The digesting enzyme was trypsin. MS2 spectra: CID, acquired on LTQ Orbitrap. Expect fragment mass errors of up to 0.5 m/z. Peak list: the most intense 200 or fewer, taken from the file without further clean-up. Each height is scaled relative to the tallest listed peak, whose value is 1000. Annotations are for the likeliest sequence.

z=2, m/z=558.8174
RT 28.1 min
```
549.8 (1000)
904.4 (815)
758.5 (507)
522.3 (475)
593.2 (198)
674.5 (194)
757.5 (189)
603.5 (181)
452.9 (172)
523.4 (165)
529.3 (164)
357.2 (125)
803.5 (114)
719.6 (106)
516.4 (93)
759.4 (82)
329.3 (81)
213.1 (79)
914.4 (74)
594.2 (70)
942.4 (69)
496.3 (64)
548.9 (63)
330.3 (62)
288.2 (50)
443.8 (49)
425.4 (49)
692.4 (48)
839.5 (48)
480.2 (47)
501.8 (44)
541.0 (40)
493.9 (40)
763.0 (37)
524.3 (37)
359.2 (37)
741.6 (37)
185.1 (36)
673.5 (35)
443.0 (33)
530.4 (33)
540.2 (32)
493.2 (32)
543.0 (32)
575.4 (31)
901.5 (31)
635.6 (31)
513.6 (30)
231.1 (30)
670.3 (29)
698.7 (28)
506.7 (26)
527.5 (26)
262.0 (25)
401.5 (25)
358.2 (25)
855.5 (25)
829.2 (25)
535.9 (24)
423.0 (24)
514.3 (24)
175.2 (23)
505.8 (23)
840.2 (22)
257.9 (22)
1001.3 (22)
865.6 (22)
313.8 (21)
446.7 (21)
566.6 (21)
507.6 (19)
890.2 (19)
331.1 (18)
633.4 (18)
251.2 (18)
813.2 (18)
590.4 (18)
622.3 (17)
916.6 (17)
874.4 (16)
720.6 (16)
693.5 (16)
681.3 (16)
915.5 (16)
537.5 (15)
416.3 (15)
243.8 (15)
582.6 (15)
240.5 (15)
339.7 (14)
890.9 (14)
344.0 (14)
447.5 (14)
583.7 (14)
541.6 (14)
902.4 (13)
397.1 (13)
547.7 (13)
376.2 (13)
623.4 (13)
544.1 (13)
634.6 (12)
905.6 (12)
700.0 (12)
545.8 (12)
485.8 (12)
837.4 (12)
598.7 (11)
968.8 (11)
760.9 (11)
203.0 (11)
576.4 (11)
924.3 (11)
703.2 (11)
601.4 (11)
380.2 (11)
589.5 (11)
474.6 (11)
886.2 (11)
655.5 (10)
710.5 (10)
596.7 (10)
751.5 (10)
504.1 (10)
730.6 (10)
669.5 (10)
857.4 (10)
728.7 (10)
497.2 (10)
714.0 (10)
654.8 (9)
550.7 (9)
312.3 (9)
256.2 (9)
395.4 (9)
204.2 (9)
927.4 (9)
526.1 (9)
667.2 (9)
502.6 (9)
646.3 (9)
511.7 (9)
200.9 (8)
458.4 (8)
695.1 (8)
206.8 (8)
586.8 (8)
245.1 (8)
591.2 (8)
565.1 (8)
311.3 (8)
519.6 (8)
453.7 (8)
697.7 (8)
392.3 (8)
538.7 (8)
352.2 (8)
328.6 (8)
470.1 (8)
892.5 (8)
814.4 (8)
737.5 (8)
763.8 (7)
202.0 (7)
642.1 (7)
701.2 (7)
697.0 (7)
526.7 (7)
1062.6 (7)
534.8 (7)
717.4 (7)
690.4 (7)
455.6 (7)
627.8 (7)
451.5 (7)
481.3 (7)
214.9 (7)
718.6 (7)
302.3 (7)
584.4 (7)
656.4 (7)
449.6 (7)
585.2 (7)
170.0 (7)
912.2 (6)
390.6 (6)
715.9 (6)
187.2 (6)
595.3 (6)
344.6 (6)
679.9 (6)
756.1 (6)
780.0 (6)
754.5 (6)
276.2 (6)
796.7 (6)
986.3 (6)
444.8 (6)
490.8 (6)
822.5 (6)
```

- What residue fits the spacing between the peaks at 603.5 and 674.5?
  The residue matching the gap of 71.0 is alanine (A), residue mass 71.0.

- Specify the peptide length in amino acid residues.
  The peptide is 10 residues long.

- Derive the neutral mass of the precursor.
  Multiplying (m/z − 1.00728) by 2 gives a neutral mass of 1115.620 Da.

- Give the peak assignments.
  175.2 y1, 185.1 a2, 213.1 b2, 288.2 y2, 452.9 y8^2, 496.3 b5-H2O, 497.2 b5-H2O+i, 514.3 b5, 516.4 y4, 549.8 parent-H2O^2, 603.5 y5, 674.5 y6, 803.5 y7, 904.4 y8

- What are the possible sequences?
  #1 LVTEASDILR (99%)

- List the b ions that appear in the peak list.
  b2 and b5.

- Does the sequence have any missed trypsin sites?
  Missed sites: 0.

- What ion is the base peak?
  That's parent-H2O^2 at m/z 549.8, in other words the whole peptide after loss of water.

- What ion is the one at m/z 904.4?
  m/z 904.4 is due to y8, that is, the last 8 residues (TEASDILR), charge 1+.